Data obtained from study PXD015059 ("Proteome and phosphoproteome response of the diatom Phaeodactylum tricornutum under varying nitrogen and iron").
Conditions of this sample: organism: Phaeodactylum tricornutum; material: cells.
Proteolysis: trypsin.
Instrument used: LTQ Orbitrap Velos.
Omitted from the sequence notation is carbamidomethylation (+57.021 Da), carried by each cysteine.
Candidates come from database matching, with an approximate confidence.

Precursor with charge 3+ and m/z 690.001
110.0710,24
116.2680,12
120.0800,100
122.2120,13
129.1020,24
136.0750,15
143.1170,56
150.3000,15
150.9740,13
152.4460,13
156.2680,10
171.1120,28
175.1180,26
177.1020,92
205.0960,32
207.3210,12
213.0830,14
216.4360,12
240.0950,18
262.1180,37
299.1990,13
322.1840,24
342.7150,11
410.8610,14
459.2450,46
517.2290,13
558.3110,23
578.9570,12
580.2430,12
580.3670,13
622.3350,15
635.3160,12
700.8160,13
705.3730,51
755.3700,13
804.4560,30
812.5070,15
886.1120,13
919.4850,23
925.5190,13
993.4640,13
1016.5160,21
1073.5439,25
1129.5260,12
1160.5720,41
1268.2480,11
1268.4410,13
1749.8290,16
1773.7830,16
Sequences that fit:
- GFGFIEQESGPDVFVHFR: 0.99
Formula: C97H134N24O27
Monoisotopic mass: 2066.9850 Da
Intensity explained: 55%
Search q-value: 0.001
Neutral mass: 2066.981 Da
Residues the ladder does not order: G1-F2, F4-E8
Annotated peaks:
110.0710,24 (immonium H)
116.2680,12 (?)
120.0800,100 (immonium F)
122.2120,13 (?)
129.1020,24 (?)
136.0750,15 (?)
143.1170,56 (?)
150.3000,15 (?)
150.9740,13 (?)
152.4460,13 (?)
156.2680,10 (?)
171.1120,28 (?)
175.1180,26 (y1)
177.1020,92 (a2)
205.0960,32 (b2)
207.3210,12 (?)
213.0830,14 (?)
216.4360,12 (?)
240.0950,18 (?)
262.1180,37 (b3)
299.1990,13 (?)
322.1840,24 (y2)
342.7150,11 (?)
410.8610,14 (?)
459.2450,46 (y3)
517.2290,13 (?)
558.3110,23 (y4)
578.9570,12 (?)
580.2430,12 (?)
580.3670,13 (?)
622.3350,15 (?)
635.3160,12 (?)
700.8160,13 (y12-NH3²⁺)
705.3730,51 (y5)
755.3700,13 (?)
804.4560,30 (y6)
812.5070,15 (?)
886.1120,13 (?)
919.4850,23 (y7)
925.5190,13 (?)
993.4640,13 (?)
1016.5160,21 (y8)
1073.5439,25 (y9)
1129.5260,12 (?)
1160.5720,41 (y10)
1268.2480,11 (?)
1268.4410,13 (?)
1749.8290,16 (?)
1773.7830,16 (?)